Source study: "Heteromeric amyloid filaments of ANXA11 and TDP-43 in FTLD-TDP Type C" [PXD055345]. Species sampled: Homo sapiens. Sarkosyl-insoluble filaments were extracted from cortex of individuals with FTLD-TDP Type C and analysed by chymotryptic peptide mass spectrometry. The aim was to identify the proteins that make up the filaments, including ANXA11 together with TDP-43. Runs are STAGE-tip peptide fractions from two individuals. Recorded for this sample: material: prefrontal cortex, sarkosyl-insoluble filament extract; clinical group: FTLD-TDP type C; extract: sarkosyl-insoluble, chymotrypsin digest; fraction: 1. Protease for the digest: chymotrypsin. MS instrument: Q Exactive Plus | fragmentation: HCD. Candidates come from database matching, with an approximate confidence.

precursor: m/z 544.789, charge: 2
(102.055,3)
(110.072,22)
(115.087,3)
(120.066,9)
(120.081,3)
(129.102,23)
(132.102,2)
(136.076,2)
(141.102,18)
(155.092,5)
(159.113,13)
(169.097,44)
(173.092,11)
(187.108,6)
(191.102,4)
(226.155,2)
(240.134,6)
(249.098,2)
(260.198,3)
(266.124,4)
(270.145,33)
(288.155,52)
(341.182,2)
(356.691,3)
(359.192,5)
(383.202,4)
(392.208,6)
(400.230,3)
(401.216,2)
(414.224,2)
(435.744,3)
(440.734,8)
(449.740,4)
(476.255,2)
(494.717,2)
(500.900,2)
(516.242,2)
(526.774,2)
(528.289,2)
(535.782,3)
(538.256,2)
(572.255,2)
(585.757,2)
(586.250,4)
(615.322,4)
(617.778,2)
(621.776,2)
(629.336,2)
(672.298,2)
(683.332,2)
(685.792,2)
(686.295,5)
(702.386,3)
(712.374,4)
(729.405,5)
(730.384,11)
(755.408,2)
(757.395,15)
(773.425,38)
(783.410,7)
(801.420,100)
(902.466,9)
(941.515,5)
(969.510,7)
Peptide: SVGRQTTAPAT 99%
Elemental formula: C44H77N15O17
Theoretical neutral mass: 1087.5622 Da
Protein: Calcium/calmodulin-dependent protein kinase type II subunit beta (CAMK2B, Q13554)
Specificity: one end was not made by the enzyme
Residues the ladder does not order: S1-V2, G3-R4
Assignments:
- 120.07: y1
- 191.10: y2
- 288.16: y3
- 359.19: y4
- 902.47: y9
- 187.11: b2
- 400.23: b4
- 528.29: b5
- 629.34: b6
- 730.38: b7
- 801.42: b8
- 401.22: b8^2
- 449.74: b9^2
- 969.51: b10
- 102.06: y1-18
- 173.09: y2-18
- 270.15: y3-18
- 341.18: y4-18
- 414.22: y8-18^2
- 169.10: b2-18
- 383.20: b4-17
- 712.37: b7-18
- 356.69: b7-18^2
- 783.41: b8-18
- 392.21: b8-18^2
- 440.73: b9-18^2
- 476.26: b10-18^2
- 159.11: a2
- 702.39: a7
- 773.43: a8
- 941.52: a10
- 535.78: precursor-18^2
- 240.13: internal APA